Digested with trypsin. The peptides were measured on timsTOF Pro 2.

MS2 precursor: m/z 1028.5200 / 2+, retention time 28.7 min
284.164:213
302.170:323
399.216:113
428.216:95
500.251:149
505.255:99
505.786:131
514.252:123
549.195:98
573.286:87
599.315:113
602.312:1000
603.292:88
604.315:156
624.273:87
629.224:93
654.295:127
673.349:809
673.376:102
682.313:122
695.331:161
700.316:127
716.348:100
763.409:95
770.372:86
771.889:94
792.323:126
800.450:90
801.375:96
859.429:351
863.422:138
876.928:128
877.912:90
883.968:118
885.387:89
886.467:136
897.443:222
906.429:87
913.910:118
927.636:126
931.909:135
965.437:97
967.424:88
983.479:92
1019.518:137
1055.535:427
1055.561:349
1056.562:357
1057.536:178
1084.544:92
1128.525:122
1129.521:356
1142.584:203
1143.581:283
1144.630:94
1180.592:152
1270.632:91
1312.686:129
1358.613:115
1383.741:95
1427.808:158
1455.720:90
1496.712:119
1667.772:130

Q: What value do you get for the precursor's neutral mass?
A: Computed: 2055.025 Da. Method: (m/z − 1.00728) × 2.

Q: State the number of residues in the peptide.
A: The peptide has 19 residues.

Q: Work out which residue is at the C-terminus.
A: Lysine (K)

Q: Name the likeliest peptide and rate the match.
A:
#1 TTVVNDNGLSPVWAPTQEK - 99%

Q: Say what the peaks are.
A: y4 at 505.255 | y5 +P at 602.312 | y6 +A at 673.349 | y7 +W at 859.429 | y10 +SPV at 1142.584 | y12 +GL at 1312.686 | b3 +TTV at 302.170 | b8 at 801.375 | b10-H2O at 983.479 | prec-H2O(2+) at 1019.518 | int(VVND) at 428.216 | y10+i at 1143.581

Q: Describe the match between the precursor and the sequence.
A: m/z calculated: 1028.5209. Resulting error: -0.9 ppm.